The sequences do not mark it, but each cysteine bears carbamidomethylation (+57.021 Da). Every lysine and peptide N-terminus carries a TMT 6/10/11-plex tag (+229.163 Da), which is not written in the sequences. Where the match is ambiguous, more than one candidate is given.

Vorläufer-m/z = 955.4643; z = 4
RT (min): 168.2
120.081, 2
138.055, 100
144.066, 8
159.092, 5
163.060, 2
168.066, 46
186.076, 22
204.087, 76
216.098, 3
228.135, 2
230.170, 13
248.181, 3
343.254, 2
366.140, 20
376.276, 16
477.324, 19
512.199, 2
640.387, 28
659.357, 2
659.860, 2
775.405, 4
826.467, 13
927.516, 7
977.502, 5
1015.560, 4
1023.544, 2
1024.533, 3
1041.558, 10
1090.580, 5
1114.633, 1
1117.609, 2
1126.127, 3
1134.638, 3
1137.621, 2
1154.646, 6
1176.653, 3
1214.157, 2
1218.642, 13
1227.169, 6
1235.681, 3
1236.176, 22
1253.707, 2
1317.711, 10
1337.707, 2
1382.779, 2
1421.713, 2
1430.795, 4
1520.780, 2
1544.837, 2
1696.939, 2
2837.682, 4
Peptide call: LNDTTLQVLNTWYTK carrying about 1550 Da of N-glycan of unsettled composition, taking the precursor as the M+1 isotope peak - 0.90
Measured neutral mass: 3817.828 Da
Peak assignments: 376.28 is y1 +K, 477.32 is y2 +T, 640.39 is y3 +Y, 826.47 is y4 +W, 927.52 is y5 +T, 1041.56 is y6 +N, 1154.65 is y7 +L, 1253.71 is y8 +V, 1696.94 is y12, 343.25 is b1 +L, 1015.56 is b7, 1114.63 is b8 +V, 1023.54 is y6-H2O, 1024.53 is y6-NH3, 1137.62 is y7-NH3, 138.06 is oxonium HexNAc fragment, 144.07 is oxonium HexNAc fragment, 168.07 is oxonium HexNAc-2H2O, 186.08 is oxonium HexNAc-H2O, 204.09 is oxonium HexNAc, 366.14 is oxonium HexHexNAc, 512.20 is oxonium HexHexNAcFuc, 1134.64 is Y0++, 1236.18 is Y1++, 1337.71 is Y2++, 216.10 is int NT, 228.14 is int QV, 159.09 is Imm-W, 230.17 is cleaved tag

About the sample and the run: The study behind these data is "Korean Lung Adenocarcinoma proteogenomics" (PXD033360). Source organism: Homo sapiens. Sample details: material: lung tissue; clinical group: never-smoker lung adenocarcinoma without EGFR or ALK alteration; extract: tryptic peptides, high-pH reversed-phase fraction, global proteome; fraction: 15. Digestion: trypsin. Recorded with HCD fragmentation (instrument: Q Exactive).